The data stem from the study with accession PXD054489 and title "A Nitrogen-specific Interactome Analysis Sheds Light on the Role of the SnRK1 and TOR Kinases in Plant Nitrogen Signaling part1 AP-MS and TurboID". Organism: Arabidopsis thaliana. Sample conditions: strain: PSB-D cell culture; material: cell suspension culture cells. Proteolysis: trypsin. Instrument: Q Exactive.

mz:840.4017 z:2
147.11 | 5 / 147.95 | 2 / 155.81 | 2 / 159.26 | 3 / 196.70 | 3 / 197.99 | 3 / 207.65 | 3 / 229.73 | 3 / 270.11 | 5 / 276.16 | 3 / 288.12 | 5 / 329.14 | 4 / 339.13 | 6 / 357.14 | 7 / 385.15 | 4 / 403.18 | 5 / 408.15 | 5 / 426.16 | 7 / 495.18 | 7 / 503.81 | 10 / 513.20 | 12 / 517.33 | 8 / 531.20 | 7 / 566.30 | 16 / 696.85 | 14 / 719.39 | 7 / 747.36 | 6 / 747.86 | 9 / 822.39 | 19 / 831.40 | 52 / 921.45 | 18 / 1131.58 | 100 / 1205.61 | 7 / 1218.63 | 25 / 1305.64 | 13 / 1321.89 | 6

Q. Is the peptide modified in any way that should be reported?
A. None to report.

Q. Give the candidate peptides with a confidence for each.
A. EGTSSSPLSDSDKLEK (prob. 99%)

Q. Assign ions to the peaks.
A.
147.11	y(1)
276.16	y(2)
517.33	y(4)
719.39	y(6)
921.45	y(8)
1131.58	y(10)
566.30	y(10)++
1218.63	y(11)
1305.64	y(12)
696.85	y(13)++
747.36	y(14)++
288.12	b(3)
270.11	b(3)-H2O
357.14	b(4)-H2O
531.20	b(6)-H2O
831.40	parent-H2O++
403.18	int LSDS

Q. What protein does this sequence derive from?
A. (thale cress) hypothetical protein (AT9943_LOCUS158, A0A7G2DSC2), residues 182 to 197; number of other genes with the same peptide: 1.

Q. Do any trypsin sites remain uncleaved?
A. 1 left uncut: after K13.